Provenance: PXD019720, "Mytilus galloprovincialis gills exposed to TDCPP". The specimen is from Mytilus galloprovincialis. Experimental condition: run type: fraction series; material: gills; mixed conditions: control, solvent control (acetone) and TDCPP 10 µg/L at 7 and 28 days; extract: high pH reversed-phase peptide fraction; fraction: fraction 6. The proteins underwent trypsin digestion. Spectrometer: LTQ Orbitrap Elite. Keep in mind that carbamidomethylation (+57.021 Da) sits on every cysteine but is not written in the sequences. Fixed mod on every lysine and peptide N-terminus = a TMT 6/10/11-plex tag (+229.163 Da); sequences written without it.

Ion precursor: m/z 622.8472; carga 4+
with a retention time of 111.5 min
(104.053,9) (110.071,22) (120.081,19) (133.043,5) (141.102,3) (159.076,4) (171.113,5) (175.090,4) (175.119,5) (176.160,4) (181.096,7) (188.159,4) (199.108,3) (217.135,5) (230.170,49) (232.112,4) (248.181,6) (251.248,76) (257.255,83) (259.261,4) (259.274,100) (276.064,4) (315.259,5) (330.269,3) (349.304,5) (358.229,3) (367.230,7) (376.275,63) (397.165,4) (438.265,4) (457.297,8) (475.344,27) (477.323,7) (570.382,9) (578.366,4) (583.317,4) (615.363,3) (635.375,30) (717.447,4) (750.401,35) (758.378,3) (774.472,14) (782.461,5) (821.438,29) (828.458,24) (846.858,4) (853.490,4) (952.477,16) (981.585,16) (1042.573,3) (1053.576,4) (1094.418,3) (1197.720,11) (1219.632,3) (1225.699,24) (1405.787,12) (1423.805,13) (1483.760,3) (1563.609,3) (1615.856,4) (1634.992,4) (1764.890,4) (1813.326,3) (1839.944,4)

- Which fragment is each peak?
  {"y1": 376.28, "y2": 475.34, "y3": 635.38, "y4": 750.40, "y5": 821.44, "y6": 952.48, "b1": 367.23, "b2": 438.27, "b5": 981.59, "b7": 1225.70, "b9": 1423.81, "b9-H2O": 1405.79, "a7": 1197.72, "internal AGKE": 615.36, "immonium M": 104.05, "immonium H": 110.07, "immonium F": 120.08, "immonium C(cam)": 133.04, "tag ion": 230.17}

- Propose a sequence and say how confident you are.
  HAGKEPFPTIMADCVK, 99%

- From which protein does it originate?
  Asparaginyl-tRNA synthetase (MGAL_10B071494, A0A8B6H8N6), residues 37 to 52.

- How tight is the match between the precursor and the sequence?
  m/z calculated: 622.8469. Resulting error: +0.4 ppm.

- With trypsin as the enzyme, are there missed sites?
  Uncut after K4; total 1.

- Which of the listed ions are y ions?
  y1, y2, y3, y4, y5 and y6.